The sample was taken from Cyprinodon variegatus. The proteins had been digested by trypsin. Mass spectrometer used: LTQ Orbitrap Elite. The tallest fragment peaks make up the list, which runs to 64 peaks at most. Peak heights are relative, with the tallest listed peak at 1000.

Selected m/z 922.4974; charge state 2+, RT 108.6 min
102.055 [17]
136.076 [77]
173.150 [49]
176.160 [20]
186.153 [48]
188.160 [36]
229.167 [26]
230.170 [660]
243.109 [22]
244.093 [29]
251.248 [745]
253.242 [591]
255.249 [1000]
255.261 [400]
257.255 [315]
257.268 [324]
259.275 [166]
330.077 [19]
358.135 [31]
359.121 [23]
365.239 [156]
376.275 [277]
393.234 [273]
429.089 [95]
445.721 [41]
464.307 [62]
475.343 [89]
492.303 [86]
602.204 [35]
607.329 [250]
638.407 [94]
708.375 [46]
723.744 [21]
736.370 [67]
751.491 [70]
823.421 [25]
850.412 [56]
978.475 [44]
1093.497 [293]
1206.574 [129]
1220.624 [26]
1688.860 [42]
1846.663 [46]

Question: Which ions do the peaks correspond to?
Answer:
ion	m/z
immonium E	102.06
immonium Y	136.08
whole tag	230.17
internal NQD	358.14
internal DEN	359.12
a1	365.24
y1	376.28
b1	393.23
a2	464.31
y2	475.34
b2	492.30
b3	607.33
y3	638.41
a4	708.38
b4	736.37
y4	751.49
b5	850.41
b6	978.48
b7	1093.50
b8	1206.57
y8-NH3	1220.62

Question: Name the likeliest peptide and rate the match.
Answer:
  (+229.16)-YVDENQDLYVK(+229.16) (99%)

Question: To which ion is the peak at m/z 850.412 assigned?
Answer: m/z 850.412 is identified as b5, representing the first 5 residues (YVDEN), charge 1+.